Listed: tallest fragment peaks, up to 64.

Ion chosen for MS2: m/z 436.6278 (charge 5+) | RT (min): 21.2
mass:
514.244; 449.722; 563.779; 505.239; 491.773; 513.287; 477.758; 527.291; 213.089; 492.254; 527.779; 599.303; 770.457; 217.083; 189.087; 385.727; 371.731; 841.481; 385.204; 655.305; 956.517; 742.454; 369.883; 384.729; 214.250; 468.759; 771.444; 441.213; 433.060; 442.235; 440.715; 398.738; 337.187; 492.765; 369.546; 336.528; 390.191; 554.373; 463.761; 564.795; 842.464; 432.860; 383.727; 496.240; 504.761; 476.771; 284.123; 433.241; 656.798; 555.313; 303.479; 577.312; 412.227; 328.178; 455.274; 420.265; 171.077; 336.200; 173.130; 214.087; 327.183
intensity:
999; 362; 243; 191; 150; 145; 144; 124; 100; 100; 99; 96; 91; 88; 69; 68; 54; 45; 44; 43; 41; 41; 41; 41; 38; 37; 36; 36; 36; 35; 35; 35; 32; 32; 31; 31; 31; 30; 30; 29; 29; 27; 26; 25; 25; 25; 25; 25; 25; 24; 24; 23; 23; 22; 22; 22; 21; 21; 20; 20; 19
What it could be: {"SEVRKAVPDAVESRYSRTE": "firm"}
Modified residues: none | Elemental formula: C91H151N29O33 | Monoisotopic mass: 2178.1029 Da | Precursor mass error: -0.1 ppm | Bond coverage: 10 of 18 | Protein: Platelet endothelial cell adhesion molecule (PECAM1, P16284)
Fragment assignments: y4 = 492.25, y5 +Y = 655.31, y7++ +SR = 449.72, y8++ +E = 514.24, y9++ +V = 563.78, y10++ +A = 599.30, y11++ +D = 656.80, b2 +SE = 217.08, b6++ = 336.20, b7 +V = 770.46, b7++ = 385.73, b9++ +PD = 491.77, b9+++ = 328.18, b10++ +A = 527.29, y7-H2O++ = 440.72, y7-NH3++ = 441.21, y8-H2O++ = 505.24, b6-H2O++ = 327.18, a2 = 189.09, a7 = 742.45, int. PD = 213.09, int. PDA = 284.12

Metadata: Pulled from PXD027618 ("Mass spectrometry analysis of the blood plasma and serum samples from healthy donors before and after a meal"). Species sampled: Homo sapiens. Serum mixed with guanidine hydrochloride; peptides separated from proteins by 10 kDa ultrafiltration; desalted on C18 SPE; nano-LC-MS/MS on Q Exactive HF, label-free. Experimental condition: material: blood serum; clinical group: healthy; extract: endogenous peptides (below 10 kDa ultrafiltrate, C18 desalted). Proteolytic digestion was not part of the sample preparation. Acquisition instrument: Q Exactive HF.